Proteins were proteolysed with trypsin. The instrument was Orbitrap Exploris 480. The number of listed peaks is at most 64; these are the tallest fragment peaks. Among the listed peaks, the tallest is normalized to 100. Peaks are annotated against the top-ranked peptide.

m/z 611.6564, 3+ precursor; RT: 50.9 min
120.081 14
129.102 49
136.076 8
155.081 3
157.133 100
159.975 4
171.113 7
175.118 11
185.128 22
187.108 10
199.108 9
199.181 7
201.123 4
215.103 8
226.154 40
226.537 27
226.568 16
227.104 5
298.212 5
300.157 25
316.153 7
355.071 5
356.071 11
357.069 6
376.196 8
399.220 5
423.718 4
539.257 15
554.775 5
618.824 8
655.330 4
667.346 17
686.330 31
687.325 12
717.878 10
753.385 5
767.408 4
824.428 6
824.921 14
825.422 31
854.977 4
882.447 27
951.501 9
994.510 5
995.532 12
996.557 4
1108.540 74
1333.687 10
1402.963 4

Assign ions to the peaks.
175.118: y1 +R
376.196: y3 +SN
539.257: y4 +Y
686.330: y5 +F
882.447: y7 +PV
1108.540: y9 +PE
554.775: y9++
618.824: y10++ +K
1333.687: y11 +P
667.346: y11++
717.878: y12++ +T
767.408: y13++ +V
824.921: y14++ +D
185.128: b2 +AI
300.157: b3 +D
399.220: b4 +V
951.501: b9
157.133: a2
171.113: int. TP-CO
187.108: int. DV-CO
199.108: int. TP
201.123: int. VT
215.103: int. DV
226.154: int. PK
227.104: int. PE
120.081: immonium F
136.076: immonium Y

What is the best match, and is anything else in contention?
AIDVTPKPEPVFYSNR (confident, 99%)

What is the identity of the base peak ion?
The ion a2 accounts for m/z 157.133: the first 2 residues (AI), charge 1+, minus CO.

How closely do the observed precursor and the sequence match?
Expected m/z 611.6562; deviation +0.3 ppm.

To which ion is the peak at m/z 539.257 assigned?
Assignment for m/z 539.257: y4, i.e. the last 4 residues (YSNR), charge 1+.